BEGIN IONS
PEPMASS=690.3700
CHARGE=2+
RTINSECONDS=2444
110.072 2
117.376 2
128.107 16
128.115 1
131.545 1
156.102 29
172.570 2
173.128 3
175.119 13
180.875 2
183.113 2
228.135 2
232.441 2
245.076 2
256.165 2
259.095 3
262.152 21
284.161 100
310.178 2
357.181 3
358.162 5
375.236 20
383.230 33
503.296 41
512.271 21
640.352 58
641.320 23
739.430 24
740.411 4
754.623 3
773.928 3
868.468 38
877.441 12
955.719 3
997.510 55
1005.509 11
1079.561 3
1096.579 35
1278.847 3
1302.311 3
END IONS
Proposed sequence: [+42.0106]-LQVEEVHQLSR (99%)
Organism: Homo sapiens
Observed mass: 1378.725 Da
Order taken from the database: none
Assigned peaks:
m/z 110.072: imm. H
m/z 128.107: a1
m/z 156.102: b1
m/z 175.119: y1
m/z 228.135: int. QV
m/z 256.165: a2
m/z 259.095: int. EE
m/z 262.152: y2
m/z 284.161: b2
m/z 357.181: int. QVE
m/z 358.162: int. VEE
m/z 375.236: y3
m/z 383.230: b3
m/z 503.296: y4
m/z 512.271: b4
m/z 640.352: y5
m/z 641.320: b5
m/z 739.430: y6
m/z 868.468: y7
m/z 877.441: b7
m/z 997.510: y8
m/z 1005.509: b8
m/z 1079.561: y9-17
m/z 1096.579: y9

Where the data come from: The sample comes from Homo sapiens. Proteolysis: trypsin. For these spectra the fragmentation method was HCD.